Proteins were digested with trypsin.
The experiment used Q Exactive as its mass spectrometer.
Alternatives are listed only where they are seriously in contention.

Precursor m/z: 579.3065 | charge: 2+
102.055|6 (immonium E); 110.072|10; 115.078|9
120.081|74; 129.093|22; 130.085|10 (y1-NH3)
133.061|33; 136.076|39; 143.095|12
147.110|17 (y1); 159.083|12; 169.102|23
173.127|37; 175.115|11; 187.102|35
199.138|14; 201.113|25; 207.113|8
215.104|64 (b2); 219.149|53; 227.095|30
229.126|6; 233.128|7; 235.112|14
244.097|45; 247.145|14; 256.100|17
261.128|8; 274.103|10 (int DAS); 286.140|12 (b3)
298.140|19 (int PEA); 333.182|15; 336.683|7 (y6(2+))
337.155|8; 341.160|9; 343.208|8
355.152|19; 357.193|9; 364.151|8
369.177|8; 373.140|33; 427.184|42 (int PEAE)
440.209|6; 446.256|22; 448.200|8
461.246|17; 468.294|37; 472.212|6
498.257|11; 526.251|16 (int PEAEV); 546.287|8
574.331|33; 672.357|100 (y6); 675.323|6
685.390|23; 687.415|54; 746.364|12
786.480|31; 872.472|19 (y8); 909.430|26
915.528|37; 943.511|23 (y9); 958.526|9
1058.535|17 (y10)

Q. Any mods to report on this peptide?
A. None to report.

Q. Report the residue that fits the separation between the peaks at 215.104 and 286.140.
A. Between the peaks lies a gap of 71.036, matching alanine (A), for which the residue mass is 71.037.

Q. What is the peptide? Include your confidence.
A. VDASLPEAEVK (0.99)
Looks chimeric with: DQEVLLQTGR (2+), giving y4 461.246, y5 574.331, y6 687.415, y7 786.480, y8 915.528